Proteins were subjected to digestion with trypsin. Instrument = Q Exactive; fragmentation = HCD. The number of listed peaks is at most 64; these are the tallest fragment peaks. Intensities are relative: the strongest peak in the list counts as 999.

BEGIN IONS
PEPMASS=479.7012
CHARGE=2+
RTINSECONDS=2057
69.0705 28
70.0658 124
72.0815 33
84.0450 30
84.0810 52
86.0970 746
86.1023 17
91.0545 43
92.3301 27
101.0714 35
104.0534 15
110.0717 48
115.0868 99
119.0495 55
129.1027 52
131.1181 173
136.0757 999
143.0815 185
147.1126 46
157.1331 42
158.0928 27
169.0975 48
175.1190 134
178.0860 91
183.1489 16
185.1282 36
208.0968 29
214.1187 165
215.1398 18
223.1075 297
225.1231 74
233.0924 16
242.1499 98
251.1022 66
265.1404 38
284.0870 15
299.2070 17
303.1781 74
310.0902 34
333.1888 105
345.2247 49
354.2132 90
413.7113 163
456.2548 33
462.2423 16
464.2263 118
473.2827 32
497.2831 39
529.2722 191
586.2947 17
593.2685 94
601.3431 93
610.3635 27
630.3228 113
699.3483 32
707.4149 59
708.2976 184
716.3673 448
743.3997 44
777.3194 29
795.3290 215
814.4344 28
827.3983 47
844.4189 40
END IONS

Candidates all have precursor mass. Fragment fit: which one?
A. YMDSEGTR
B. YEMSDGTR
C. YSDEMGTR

C

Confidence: 0.99
Annotated peaks:
  84.0450 imm. E-H2O
  104.0534 imm. M
  136.0757 imm. Y
  158.0928 y1-NH3
  175.1190 y1
  223.1075 a2
  233.0924 b2-H2O
  251.1022 b2
  333.1888 y3
  464.2263 y4
  593.2685 y5
  708.2976 y6
  777.3194 y7-H2O
  795.3290 y7